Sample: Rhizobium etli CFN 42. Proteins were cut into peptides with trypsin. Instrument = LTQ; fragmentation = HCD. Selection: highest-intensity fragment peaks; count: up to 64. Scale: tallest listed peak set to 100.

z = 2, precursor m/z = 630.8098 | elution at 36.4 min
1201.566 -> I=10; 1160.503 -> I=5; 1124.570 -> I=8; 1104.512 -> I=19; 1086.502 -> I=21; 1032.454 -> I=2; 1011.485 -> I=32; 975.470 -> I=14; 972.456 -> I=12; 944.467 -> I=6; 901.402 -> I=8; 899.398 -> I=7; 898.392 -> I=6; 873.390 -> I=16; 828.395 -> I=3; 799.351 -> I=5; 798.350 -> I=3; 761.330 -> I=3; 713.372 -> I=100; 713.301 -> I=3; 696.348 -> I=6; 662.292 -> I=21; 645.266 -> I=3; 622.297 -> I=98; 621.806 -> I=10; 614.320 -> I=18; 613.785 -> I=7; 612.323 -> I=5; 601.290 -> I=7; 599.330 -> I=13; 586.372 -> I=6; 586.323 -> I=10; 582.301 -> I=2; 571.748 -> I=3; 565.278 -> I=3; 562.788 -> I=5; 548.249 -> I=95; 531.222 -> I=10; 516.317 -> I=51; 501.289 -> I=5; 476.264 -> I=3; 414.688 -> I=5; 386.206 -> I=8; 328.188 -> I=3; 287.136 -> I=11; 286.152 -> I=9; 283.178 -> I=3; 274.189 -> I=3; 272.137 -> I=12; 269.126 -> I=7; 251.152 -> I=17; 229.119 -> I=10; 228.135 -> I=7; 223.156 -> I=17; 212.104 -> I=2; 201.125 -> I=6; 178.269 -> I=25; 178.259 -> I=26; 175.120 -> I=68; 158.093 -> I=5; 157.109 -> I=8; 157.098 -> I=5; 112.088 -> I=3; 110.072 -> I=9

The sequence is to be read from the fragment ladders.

The precursor's neutral mass is 1259.605 Da, given m/z 630.8098 and charge 2+.

y series, C-terminal end first, starting from the mass of water plus a proton (19.018):
y1 175.120: +156.102 = R
y(n) 599.330: +424.210 = residues not identified by this step
y(n) 713.372: +114.042 = N
y(n) 828.395: +115.023 = D
y(n) 975.470: +147.075 = F
y(n) 1104.512: +129.042 = E
From the end of the y ladder to the whole peptide (MH+): 156.10 = R

b series, read from the N-terminus, starting from a proton (1.007):
b2 286.152: +285.145 = maybe E + R, or V + W; order not shown
b4 548.249: +262.097 = maybe D + F, or M + M; order not shown
b5 662.292: +114.043 = N
b7 873.390: +211.098 = maybe N + P; order not shown
b8 972.456: +99.066 = V
b9 1086.502: +114.046 = N
Last b -> MH+ - H2O (whole peptide): 156.10 = R

These singly charged ions give only part of the sequence: REFDN<gap 211.098>VNR.

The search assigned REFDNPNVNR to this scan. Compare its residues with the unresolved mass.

PN weighs 211.096, for the gap of 211.098.
Whole peptide: calculated 1259.601 Da, measured 1259.605.

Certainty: almost certain
Fragment assignments:
175.120  y1
599.330  y5
713.372  y6
828.395  y7
975.470  y8
1104.512  y9
286.152  b2
548.249  b4
662.292  b5
873.390  b7
972.456  b8
1086.502  b9
157.109  y1-H2O
158.093  y1-NH3
272.137  y2-NH3
582.301  y5-NH3
696.348  y6-NH3
269.126  b2-NH3
531.222  b4-NH3
645.266  b5-NH3
944.467  a8
621.806  p-H2O++
622.297  p-NH3++
212.104  int. NP
112.088  Imm-R-NH3